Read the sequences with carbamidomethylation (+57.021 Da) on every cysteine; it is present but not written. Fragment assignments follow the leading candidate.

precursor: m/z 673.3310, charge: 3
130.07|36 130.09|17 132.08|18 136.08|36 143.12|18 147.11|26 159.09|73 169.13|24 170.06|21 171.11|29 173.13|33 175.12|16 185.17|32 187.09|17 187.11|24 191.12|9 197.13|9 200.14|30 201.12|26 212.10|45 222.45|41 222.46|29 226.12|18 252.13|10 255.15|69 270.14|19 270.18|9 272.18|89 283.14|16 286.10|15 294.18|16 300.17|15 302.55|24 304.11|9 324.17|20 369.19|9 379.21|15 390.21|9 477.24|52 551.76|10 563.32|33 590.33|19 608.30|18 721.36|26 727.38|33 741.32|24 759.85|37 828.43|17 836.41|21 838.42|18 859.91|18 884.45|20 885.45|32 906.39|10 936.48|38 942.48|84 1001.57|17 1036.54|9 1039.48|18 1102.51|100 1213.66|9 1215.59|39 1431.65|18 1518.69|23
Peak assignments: 175.12 = y1, 390.21 = y3, 477.24 = y4, 590.33 = y5, 727.38 = y6, 828.43 = y7, 885.45 = y8, 942.48 = y9, 1102.51 = y10, 551.76 = y10^2, 1215.59 = y11, 608.30 = y11^2, 1431.65 = y13, 1518.69 = y14, 759.85 = y14^2, 859.91 = y16^2, 300.17 = b2, 369.19 = b3-H2O, 272.18 = a2, 173.13 = int(LS-CO), 201.12 = int(LS), 286.10 = int(SSE-H2O), 304.11 = int(SSE), 159.09 = immonium W
Matches: {"WLSISSELCGGTHISNTR": "99%"}
Modified residues: only the fixed ones; Calculated monoisotopic mass: 2016.9687 Da; Precursor error: +1.2 ppm; Matched intensity: 46%; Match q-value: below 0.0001; Protein: Alanine--tRNA ligase (KK1_022008, A0A151TMU2); Taxon: Cajanus cajan

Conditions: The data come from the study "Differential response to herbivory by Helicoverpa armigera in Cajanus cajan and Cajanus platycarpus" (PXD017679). Sample origin: Cajanus cajan. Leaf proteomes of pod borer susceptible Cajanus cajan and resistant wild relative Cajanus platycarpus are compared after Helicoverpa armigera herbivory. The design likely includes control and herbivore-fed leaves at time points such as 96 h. Experimental condition: material: leaf. Peptides were produced with trypsin as the protease. These spectra were measured on Q Exactive HF.